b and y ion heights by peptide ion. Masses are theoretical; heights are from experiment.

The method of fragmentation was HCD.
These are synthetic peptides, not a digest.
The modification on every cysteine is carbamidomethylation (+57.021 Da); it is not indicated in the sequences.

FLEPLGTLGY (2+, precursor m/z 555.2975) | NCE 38
182.08 100 y1
239.10 64 y2
261.16 28 b2
352.19 5 y3
390.20 9 b3
487.26 4 b4
758.41 10 b7

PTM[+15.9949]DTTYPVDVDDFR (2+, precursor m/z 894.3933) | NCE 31
175.12 3 y1
199.11 7 b2
322.19 38 y2
346.14 6 b3
437.21 9 y3
461.17 17 b4
481.73 1 y8(2+)
552.24 5 y4
562.22 8 b5
651.31 17 y5
663.27 5 b6
766.34 9 y6
826.33 5 b7
845.87 1 y14(2+)
865.41 4 y7
962.46 100 y8
1022.45 1 b9
1125.52 27 y9
1137.48 1 b10
1226.57 21 y10
1327.62 11 y11
1442.64 10 y12
1466.60 1 b13
1589.68 2 y13
1690.73 1 y14

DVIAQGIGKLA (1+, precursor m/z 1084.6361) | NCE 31
215.10 36 b2
328.19 81 b3
331.23 11 y3
388.26 34 y4
399.22 51 b4
501.34 13 y5
527.28 19 b5
558.36 35 y6
584.30 100 b6
697.39 20 b7
757.46 31 y8
870.54 8 y9
995.59 65 b10

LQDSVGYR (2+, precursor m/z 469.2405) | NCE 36
175.12 25 y1
242.15 14 b2
247.64 1 y4(2+)
338.18 5 y2
357.18 3 b3
395.20 40 y3
444.21 1 b4
494.27 13 y4
581.30 72 y5
696.33 100 y6
824.39 24 y7